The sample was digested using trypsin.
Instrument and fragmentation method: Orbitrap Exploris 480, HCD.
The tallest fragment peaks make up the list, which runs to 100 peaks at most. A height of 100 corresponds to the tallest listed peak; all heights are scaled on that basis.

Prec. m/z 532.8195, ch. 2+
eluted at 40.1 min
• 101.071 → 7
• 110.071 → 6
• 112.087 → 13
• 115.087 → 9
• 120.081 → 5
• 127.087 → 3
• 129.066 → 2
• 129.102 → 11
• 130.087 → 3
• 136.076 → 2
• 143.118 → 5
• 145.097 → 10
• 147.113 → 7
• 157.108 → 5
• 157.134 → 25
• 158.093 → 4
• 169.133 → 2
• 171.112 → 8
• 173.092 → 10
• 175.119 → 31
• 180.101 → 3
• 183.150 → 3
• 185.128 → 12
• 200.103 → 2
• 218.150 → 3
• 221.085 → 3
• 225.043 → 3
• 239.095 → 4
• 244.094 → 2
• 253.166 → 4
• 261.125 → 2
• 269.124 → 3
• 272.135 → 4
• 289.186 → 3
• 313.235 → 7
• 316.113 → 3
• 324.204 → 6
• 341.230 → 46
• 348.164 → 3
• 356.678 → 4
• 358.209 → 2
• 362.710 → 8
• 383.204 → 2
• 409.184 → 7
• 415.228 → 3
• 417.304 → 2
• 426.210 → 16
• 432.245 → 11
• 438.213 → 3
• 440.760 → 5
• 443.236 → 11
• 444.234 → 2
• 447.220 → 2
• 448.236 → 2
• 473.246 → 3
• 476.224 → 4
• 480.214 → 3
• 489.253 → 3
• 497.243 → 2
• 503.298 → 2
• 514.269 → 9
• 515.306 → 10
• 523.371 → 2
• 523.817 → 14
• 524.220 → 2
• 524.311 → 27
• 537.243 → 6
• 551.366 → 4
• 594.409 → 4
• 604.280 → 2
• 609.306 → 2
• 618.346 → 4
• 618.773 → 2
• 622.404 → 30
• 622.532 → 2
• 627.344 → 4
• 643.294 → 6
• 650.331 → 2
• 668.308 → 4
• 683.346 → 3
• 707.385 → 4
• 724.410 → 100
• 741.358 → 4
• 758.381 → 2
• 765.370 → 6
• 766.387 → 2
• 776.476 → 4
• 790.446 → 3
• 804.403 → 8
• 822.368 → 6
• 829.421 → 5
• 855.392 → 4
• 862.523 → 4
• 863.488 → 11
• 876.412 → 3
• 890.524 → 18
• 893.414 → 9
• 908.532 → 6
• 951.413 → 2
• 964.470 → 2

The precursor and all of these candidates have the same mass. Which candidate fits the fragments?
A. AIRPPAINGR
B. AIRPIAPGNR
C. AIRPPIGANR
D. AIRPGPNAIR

AIRPIAPGNR, labeled B.

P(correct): 99%
Fragment ions: {"y7": 724.410, "b3": 341.230, "y1": 175.119, "b6": 622.404, "p-NH3++": 524.311, "a2": 157.134, "b9": 890.524, "y4-NH3": 426.210, "p-H2O++": 523.817, "imm R-NH3": 112.087, "b2": 185.128, "y8-NH3++": 432.245, "y8-NH3": 863.488, "y4": 443.236, "y5": 514.269, "y7++": 362.710, "a3": 313.235, "b3-NH3": 324.204, "y8++": 440.760, "y1-H2O": 157.108, "y1-NH3": 158.093, "b5": 551.366, "y7-NH3": 707.385, "y2-NH3": 272.135, "b8": 776.476, "a9": 862.523, "a6": 594.409, "internal PGN": 269.124, "a5": 523.371, "y5-NH3": 497.243}